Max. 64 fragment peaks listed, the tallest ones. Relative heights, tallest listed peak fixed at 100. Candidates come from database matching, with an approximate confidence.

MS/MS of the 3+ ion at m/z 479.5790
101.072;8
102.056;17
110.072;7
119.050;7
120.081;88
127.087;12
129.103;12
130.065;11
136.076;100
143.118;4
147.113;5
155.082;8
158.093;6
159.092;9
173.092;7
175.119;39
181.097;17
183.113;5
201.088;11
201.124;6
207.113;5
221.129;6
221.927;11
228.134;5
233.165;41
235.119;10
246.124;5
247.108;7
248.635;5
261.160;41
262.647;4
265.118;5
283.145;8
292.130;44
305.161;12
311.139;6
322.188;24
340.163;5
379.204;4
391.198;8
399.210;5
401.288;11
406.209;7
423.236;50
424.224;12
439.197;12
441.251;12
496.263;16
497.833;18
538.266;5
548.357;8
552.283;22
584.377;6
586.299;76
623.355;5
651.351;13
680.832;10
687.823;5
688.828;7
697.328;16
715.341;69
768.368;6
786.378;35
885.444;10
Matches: {"LFYQVAEYTFR": "99%"}
Modifications: none
Mass error: +1.1 ppm
Share of listed intensity explained: 76%
Bond coverage: 9 of 10
Protein match: N-acylglucosamine 2-epimerase (RENBP, P51606)
Stretches of unproven order: L1-F2
Annotation:
175.119: y1
322.188: y2
423.236: y3
586.299: y4
715.341: y5
786.378: y6
885.444: y7
261.160: b2
424.224: b3
552.283: b4
651.351: b5
158.093: y1-NH3
305.161: y2-NH3
697.328: y5-H2O
768.368: y6-H2O
406.209: b3-H2O
233.165: a2
623.355: a5
173.092: AE-CO internal
201.088: AE internal
228.134: QV internal
247.108: YT-H2O internal
265.118: YT internal
283.145: FY-CO internal
292.130: YQ internal
311.139: FY internal
391.198: YQV internal
439.197: FYQ internal
538.266: FYQV internal
101.072: imm. Q
102.056: imm. E
120.081: imm. F
136.076: imm. Y

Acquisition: Origin (species): Homo sapiens. Experimental condition: material: kidney tissue; method: LC-MS/MS, Q Exactive HF. Digestion: trypsin. The peptide ions were fragmented by HCD.